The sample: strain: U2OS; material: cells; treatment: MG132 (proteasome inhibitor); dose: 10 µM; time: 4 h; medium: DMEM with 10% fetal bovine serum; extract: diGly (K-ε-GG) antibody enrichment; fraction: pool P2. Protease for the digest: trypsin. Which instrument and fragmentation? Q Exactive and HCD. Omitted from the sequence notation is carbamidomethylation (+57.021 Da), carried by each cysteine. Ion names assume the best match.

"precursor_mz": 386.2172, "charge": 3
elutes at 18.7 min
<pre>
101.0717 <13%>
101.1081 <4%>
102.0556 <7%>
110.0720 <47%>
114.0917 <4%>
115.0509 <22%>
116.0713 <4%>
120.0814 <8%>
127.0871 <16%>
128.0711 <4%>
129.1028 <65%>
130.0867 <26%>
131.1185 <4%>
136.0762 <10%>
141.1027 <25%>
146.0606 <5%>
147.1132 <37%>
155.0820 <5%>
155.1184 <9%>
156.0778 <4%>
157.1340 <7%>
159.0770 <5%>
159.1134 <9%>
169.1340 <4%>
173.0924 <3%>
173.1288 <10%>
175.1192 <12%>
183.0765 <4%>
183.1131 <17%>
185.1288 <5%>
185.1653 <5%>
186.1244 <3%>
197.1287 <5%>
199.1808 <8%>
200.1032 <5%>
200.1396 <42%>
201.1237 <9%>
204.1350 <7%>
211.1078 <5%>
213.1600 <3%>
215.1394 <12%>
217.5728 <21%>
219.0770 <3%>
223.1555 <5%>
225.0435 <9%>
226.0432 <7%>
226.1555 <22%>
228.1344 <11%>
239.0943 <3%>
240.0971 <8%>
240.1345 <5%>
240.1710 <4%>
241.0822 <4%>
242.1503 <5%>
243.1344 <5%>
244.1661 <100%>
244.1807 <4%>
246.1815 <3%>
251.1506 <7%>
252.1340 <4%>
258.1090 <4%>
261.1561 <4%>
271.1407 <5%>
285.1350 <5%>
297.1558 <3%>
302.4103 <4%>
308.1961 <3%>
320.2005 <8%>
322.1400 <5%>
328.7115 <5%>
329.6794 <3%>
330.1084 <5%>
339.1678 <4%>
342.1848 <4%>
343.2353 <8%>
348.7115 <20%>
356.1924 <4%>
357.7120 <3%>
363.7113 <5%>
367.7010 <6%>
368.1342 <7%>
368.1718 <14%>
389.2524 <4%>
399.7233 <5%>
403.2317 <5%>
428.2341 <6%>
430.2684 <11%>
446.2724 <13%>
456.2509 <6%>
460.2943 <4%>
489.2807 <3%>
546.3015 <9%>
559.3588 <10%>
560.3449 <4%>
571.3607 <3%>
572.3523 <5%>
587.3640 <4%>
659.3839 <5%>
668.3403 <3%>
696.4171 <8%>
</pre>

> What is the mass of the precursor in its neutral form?
It is 1155.630 Da, since (m/z − 1.00728) × 3 gives that value.

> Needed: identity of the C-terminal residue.
That is lysine (K).

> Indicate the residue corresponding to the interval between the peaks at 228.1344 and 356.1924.
The gap equals 128.0580 and corresponds to glutamine (Q), which has a residue mass of 128.0586.

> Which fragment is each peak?
imm. Q = 101.07 | imm. K = 101.11 | imm. E = 102.06 | y1-H2O = 129.10 | y1-NH3 = 130.09 | y1 = 147.11 | a2 = 200.14 | b2-NH3 = 211.11 | y2-H2O = 226.16 | b2 = 228.13 | y2 = 244.17 | b3-NH3 = 339.17 | y3 = 343.24 | b3 = 356.19 | y4 = 430.27 | y7-H2O++ = 456.25

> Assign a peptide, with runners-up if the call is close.
1. NLQEK(gg)SVPK (confidence 99%)

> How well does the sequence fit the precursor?
The calculated m/z is 386.2155, so the error is +4.3 ppm.

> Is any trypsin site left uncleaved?
No site was missed.

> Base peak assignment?
Ion: y2. m/z: 244.1661. Corresponds to the last 2 residues (PK), charge 1+.

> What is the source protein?
S-adenosyl-L-methionine-dependent tRNA 4-demethylwyosine synthase TYW1 (TYW1, Q9NV66), residues 48 to 56.